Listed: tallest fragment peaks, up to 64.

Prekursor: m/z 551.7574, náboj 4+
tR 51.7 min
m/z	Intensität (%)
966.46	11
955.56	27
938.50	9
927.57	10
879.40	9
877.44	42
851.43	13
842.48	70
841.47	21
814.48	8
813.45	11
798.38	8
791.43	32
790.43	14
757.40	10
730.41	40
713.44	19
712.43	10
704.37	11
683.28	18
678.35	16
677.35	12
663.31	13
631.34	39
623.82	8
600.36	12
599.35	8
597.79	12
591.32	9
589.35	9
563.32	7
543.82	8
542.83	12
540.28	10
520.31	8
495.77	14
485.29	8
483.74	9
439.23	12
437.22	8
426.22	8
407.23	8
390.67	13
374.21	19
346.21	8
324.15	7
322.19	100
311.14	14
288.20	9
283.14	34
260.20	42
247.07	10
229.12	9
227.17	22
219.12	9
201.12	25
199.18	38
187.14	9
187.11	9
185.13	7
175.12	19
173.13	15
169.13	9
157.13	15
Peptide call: IACHEEPVMDLDFDSQKAR, probability 99%
Modified residues: none
Formula: C93H146N26O32S2
Calculated mass: 2203.0038 Da
Explained intensity: 17%
Protein: Guanine nucleotide-binding protein subunit beta-like protein 1 (GNB1L, Q9BYB4)
Location: 204-222
Organism: Homo sapiens
Neutral mass: 2203.000 Da
Ions assigned:
157.13: a2+
175.12: y1+
185.13: b2+
390.67: b7++
426.22: y7++
483.74: y8++
485.29: y4-NH3+
540.28: y9++
589.35: y5+
597.79: y10++
663.31: y11++
683.28: b6+
704.37: y6+
851.43: y7+
879.40: b8+
966.46: y8+

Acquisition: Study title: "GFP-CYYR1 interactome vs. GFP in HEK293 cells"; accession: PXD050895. Biological source: Homo sapiens. Recorded for this sample: strain: HEK293; material: cell lysate; extract: GFP-Trap affinity pull-down. Enzyme: trypsin. The instrument in this experiment was Q Exactive HF-X; ions were fragmented by HCD.